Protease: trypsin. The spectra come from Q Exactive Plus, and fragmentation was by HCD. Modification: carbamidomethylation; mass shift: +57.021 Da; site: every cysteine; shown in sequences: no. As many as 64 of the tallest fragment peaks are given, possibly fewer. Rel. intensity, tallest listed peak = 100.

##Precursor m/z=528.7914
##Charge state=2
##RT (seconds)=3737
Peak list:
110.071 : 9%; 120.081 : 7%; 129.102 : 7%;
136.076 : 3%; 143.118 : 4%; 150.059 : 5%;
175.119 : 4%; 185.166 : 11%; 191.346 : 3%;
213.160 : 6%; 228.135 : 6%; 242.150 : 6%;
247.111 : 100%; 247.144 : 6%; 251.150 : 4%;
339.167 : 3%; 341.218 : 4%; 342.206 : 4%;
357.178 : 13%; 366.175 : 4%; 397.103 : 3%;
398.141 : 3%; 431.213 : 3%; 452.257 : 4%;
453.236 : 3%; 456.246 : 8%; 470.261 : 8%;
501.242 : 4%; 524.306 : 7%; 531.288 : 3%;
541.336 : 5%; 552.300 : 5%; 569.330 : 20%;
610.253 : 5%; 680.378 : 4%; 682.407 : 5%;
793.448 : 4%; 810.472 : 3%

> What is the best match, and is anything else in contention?
VLENILQPM
Posterior probability: 0.99

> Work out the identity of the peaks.
150.059: y1, 185.166: a2, 213.160: b2, 228.135: int. NI, 242.150: int. LQ, 247.111: y2, 339.167: int. LEN-H2O, 341.218: int. NIL, 342.206: b3, 357.178: int. LEN, 456.246: b4, 470.261: int. LENI, 541.336: a5, 552.300: b5-NH3, 569.330: b5, 793.448: b7-NH3, 810.472: b7

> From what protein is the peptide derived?
Unconventional myosin-Va (MYO5A, Q9Y4I1), residues 1616 to 1624.